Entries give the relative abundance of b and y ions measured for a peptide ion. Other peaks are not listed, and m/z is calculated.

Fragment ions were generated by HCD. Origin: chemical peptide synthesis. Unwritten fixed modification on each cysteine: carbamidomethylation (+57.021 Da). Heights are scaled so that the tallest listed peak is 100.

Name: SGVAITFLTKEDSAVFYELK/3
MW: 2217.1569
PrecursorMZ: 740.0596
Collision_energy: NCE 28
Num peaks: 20
145.0608 8 b2+
147.1128 59 y1+
244.1292 94 b3+
260.1969 42 y2+
315.1663 100 b4+
389.2395 16 y3+
428.2504 13 b5+
552.3028 53 y4+
664.8403 13 y11++
676.3665 13 b7+
699.3712 50 y5+
715.3641 15 y12++
771.9061 30 y13++
798.4396 15 y6+
895.9642 63 y15++
952.5062 53 y16++
956.5088 15 y8+
988.0248 64 y17++
1071.5356 15 y9+
1200.5782 17 y10+

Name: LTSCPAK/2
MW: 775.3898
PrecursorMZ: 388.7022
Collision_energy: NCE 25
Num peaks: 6
147.1128 7 y1+
215.1390 28 b2+
315.2027 36 y3+
475.2333 8 y4+
562.2654 100 y5+
663.3130 88 y6+

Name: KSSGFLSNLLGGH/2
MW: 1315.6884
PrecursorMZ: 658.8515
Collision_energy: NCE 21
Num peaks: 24
156.0768 90 y1+
213.0982 34 y2+
216.1343 23 b2+
270.1197 100 y3+
303.1663 5 b3+
360.1878 6 b4+
383.2037 34 y4+
496.2878 12 y5+
507.2562 19 b5+
594.8040 11 y12++
610.3307 16 y6+
620.3402 29 b6+
697.3628 40 y7+
707.3723 9 b7+
810.4468 26 y8+
821.4152 4 b8+
934.4993 15 b9+
957.5153 4 y9+
1014.5367 8 y10+
1047.5834 40 b10+
1101.5687 21 y11+
1104.6047 16 b11+
1161.6262 53 b12+
1188.6007 47 y12+